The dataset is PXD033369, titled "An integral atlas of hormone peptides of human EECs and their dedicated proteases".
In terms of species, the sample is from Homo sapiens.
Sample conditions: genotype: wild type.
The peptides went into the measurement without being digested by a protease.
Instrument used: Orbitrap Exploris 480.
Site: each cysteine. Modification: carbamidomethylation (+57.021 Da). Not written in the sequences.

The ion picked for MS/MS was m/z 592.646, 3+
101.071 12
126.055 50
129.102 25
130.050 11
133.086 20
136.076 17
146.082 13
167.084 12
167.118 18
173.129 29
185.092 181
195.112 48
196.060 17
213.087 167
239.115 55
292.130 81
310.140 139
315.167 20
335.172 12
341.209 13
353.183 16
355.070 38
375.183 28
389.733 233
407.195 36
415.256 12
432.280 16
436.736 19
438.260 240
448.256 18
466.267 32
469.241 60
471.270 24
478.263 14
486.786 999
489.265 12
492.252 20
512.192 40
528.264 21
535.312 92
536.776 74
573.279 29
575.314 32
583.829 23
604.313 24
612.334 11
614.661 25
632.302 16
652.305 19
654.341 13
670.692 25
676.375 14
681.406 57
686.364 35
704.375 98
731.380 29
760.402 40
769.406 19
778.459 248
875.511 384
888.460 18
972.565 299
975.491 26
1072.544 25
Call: THPPASLPSQKYPGPQA, fairly high, 90%
Molecular formula: C80H122N22O24
Monoisotopic mass: 1774.9002 Da
Share of listed intensity explained: 14%
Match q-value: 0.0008
Protein match: Chromogranin-A (CHGA, P10645)
Protein's organism: Homo sapiens
Order taken from the database: T1-H2, P3-L7, P13-G14, P15-A17
Peak labels: y3 (315.167), y5 (469.241), y6 (632.302), y7 (760.402), y9 (975.491), y10 (1072.544), y10^2+ (536.776), y15^2+ (769.406), b2 (239.115), b7 (704.375), b9 (888.460), b12^2+ (654.341), b14^2+ (731.380), y10-NH3^2+ (528.264), b6-H2O (573.279), b7-H2O (686.364), a7 (676.375), Imm-Q (101.071), Imm-Y (136.076)